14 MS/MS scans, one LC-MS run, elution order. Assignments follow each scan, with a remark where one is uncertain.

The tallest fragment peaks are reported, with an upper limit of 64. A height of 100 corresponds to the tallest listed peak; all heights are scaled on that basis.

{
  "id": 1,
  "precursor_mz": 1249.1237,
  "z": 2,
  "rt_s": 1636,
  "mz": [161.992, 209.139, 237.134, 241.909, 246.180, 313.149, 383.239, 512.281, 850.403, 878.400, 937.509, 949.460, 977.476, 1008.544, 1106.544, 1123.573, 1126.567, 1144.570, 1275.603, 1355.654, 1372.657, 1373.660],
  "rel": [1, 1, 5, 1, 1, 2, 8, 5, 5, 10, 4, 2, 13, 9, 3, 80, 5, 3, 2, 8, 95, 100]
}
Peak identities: nothing assigned
Peptide call: not identified

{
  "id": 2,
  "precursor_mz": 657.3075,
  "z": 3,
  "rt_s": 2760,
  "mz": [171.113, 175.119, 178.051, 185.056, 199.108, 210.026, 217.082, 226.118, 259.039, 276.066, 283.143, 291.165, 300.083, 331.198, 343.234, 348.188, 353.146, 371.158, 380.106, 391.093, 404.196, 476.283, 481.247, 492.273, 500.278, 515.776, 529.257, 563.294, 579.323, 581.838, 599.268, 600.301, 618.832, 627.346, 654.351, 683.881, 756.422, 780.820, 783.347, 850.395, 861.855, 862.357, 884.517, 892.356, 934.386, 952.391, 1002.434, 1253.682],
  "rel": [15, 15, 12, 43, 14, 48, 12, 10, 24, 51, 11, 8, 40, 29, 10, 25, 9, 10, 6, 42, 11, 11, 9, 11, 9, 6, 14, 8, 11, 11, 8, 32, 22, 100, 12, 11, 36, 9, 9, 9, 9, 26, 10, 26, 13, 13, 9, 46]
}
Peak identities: nothing assigned
Peptide call: not identified

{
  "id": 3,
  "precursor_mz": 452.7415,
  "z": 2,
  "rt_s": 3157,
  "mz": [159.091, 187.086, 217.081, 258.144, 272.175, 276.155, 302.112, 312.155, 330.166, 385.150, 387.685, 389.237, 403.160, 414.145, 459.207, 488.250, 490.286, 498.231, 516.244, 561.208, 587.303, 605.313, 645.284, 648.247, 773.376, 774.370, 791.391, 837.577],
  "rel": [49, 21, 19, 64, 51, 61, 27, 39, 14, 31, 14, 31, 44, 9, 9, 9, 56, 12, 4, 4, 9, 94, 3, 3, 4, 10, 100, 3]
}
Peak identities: 159.091 immonium W, 217.081 internal DT, 258.144 y2-H2O, 272.175 a2, 276.155 y2, 302.112 internal WD, 312.155 internal DTI-H2O, 330.166 internal DTI, 385.150 internal WDT-H2O, 387.685 y6-NH3++, 389.237 y3, 403.160 internal WDT, 459.207 internal DTIE, 488.250 a4, 490.286 y4, 498.231 b4-H2O, 516.244 b4, 587.303 y5-H2O, 605.313 y5, 773.376 y6-H2O, 774.370 y6-NH3, 791.391 y6
Peptide call: IWDTIEK (strong)
Backbone bonds with an ion: 5 of 6 | Residues the ladder does not order: E6-K7

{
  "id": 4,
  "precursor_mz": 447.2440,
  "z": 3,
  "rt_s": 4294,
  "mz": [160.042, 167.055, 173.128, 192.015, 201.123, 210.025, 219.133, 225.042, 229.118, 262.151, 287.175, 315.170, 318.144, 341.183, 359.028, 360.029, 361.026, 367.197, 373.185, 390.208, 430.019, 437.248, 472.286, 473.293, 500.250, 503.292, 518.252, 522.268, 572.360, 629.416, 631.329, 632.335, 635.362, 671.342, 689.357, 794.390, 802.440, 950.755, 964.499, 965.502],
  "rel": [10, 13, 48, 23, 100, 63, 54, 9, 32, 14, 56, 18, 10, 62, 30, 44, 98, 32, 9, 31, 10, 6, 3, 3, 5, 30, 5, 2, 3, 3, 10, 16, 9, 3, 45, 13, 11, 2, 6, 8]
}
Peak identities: nothing assigned
Peptide call: no peptide assigned

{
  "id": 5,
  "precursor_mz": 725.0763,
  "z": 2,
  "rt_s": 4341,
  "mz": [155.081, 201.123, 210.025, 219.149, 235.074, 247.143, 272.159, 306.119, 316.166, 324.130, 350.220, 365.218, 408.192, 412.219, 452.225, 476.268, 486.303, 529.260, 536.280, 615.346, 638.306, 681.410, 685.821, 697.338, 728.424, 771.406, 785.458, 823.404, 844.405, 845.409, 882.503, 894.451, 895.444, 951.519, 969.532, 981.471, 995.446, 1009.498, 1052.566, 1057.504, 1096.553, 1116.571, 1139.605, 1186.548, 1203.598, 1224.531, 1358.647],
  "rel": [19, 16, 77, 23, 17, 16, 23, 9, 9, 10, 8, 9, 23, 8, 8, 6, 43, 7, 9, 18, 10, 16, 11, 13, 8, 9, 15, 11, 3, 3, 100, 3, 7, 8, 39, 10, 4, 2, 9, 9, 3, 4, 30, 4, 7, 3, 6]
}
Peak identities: nothing assigned
Peptide call: unidentified
Part of the spectrum fits: VFSM[Oxidation]SPGLEPLTR (2+, m/z 725.37): 247.143 b2, 486.303 y4, 615.346 y5, 882.503 y8, 969.532 y9, 1116.571 y10, 1203.598 y11

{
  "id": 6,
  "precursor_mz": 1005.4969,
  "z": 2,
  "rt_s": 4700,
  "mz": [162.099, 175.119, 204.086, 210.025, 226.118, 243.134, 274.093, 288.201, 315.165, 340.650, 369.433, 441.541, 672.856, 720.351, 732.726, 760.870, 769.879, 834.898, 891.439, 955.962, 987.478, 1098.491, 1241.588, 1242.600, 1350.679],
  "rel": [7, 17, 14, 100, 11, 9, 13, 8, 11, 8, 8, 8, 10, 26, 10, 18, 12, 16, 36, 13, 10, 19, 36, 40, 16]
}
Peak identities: nothing assigned
Peptide call: not identified

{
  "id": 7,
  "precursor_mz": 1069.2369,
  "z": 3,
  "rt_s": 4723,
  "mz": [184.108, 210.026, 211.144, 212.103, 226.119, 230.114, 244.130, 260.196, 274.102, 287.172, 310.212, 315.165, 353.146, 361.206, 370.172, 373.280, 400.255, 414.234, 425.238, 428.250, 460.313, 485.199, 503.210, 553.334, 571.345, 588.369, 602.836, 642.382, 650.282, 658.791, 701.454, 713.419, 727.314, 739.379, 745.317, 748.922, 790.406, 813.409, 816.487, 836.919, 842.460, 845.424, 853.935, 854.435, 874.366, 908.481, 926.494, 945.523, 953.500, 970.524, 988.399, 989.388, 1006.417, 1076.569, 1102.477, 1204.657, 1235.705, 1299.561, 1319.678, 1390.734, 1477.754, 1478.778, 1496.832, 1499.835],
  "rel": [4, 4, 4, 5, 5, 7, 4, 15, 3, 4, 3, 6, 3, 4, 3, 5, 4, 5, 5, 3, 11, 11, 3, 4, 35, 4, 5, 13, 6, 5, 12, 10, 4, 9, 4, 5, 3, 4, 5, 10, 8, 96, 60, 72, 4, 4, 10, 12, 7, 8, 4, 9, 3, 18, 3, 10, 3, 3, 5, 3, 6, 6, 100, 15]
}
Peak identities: nothing assigned
Peptide call: no peptide assigned

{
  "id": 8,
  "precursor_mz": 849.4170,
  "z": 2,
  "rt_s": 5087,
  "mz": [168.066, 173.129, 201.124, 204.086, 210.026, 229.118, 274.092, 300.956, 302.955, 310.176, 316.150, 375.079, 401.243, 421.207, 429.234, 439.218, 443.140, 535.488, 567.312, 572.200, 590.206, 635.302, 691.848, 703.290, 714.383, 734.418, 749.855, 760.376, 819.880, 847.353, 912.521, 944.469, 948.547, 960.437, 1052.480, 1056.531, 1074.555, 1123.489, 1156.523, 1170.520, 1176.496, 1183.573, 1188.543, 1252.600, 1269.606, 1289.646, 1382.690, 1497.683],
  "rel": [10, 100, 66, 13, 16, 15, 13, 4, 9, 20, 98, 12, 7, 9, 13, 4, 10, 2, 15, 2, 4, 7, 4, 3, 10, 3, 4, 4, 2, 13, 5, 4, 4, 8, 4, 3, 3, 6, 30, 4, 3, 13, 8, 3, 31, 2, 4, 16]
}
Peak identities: nothing assigned
Peptide call: none found

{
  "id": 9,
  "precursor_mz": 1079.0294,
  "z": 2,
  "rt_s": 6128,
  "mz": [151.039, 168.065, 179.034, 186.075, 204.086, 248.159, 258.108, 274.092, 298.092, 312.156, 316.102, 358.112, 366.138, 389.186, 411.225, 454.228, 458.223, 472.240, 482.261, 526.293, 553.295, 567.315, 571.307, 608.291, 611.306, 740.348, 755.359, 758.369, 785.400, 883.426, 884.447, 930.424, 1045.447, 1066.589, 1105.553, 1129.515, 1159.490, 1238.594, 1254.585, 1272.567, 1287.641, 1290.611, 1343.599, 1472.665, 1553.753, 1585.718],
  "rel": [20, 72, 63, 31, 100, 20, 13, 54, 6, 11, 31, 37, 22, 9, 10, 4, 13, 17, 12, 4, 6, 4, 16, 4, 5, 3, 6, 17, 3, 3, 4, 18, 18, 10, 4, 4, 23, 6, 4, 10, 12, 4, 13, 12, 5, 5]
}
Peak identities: nothing assigned
Peptide call: no reliable match

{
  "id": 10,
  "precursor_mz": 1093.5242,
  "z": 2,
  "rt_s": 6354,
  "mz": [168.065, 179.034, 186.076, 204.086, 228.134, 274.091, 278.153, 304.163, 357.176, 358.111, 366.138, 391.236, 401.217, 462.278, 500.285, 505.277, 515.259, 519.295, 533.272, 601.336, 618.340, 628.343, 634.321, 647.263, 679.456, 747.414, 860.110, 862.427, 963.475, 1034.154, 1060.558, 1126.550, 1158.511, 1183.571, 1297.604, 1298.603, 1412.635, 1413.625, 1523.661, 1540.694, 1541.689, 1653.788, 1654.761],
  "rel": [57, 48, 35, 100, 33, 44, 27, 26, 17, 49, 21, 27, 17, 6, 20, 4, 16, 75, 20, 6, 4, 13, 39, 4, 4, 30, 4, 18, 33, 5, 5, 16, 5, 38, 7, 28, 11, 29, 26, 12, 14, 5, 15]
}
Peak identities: nothing assigned
Peptide call: no confident match

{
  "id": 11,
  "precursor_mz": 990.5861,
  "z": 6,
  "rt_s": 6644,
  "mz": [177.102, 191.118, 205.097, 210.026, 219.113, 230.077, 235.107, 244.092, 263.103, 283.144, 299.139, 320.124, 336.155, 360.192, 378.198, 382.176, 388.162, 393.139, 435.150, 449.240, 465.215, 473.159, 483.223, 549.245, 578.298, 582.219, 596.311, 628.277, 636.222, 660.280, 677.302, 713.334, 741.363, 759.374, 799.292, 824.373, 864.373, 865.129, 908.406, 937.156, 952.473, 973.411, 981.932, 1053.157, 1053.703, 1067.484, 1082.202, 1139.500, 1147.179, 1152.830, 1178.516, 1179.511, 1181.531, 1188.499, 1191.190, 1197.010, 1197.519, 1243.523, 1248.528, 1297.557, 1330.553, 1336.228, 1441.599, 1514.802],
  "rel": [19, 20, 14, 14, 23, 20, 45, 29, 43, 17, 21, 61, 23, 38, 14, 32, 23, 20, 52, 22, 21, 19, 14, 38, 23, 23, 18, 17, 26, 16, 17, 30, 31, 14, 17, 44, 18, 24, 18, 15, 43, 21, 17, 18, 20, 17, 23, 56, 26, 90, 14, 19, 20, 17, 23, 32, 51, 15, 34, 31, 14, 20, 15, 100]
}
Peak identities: nothing assigned
Peptide call: not identified

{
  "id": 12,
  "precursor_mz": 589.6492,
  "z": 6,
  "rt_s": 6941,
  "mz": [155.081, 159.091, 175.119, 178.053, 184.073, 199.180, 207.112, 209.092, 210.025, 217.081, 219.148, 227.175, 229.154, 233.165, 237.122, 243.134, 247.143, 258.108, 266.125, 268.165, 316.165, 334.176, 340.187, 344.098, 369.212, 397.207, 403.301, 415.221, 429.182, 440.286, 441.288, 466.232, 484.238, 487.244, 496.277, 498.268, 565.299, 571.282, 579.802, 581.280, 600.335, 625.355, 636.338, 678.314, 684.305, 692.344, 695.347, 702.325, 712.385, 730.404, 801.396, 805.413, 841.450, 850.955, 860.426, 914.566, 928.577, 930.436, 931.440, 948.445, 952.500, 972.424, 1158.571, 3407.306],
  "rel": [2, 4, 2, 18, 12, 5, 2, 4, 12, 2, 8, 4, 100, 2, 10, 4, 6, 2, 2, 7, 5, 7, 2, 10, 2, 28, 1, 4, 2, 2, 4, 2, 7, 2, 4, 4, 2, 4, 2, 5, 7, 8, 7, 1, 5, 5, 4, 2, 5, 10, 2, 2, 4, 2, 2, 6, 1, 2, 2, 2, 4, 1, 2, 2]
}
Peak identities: nothing assigned
Peptide call: unidentified

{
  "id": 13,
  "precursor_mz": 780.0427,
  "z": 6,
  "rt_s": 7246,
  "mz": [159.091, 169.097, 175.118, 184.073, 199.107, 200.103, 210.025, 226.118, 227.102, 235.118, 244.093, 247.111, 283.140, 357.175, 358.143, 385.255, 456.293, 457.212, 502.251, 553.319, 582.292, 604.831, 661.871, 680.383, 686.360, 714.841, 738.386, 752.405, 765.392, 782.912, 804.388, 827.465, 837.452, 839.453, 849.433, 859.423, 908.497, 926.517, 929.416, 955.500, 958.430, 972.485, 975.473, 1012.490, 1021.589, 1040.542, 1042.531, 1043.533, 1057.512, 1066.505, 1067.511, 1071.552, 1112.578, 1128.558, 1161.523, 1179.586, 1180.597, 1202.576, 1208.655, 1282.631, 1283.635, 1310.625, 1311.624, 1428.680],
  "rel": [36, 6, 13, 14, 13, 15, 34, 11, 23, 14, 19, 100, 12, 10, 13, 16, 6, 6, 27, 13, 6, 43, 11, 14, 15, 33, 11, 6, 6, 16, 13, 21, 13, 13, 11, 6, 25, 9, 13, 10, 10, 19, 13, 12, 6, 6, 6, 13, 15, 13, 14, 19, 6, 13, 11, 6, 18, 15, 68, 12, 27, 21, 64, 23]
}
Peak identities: nothing assigned
Peptide call: not identified

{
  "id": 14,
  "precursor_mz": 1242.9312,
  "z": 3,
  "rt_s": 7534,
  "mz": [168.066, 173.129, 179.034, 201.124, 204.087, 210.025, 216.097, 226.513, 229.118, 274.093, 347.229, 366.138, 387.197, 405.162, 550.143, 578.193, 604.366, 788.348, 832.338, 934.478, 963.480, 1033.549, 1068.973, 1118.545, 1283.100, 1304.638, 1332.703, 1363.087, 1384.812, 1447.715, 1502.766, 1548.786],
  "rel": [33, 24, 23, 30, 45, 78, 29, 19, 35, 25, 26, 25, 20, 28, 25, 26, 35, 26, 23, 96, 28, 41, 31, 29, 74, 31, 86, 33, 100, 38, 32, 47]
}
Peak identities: 201.124 a2, 229.118 b2, 347.229 y3, 604.366 y6, 934.478 y9, 1033.549 y10, 1332.703 y13, 1447.715 y14, 1548.786 y15
Peptide call: VESQADDATNQAYSLLTGSLNTDGLEVNSEGSLTVK (weak)

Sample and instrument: The material is from Salmo salar. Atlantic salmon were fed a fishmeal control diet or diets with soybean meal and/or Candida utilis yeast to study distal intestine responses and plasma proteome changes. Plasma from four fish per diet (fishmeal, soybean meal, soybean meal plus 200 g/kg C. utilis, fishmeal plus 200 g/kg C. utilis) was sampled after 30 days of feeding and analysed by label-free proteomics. The sample: material: blood plasma. Cleavage enzyme: trypsin. The data come from Q Exactive.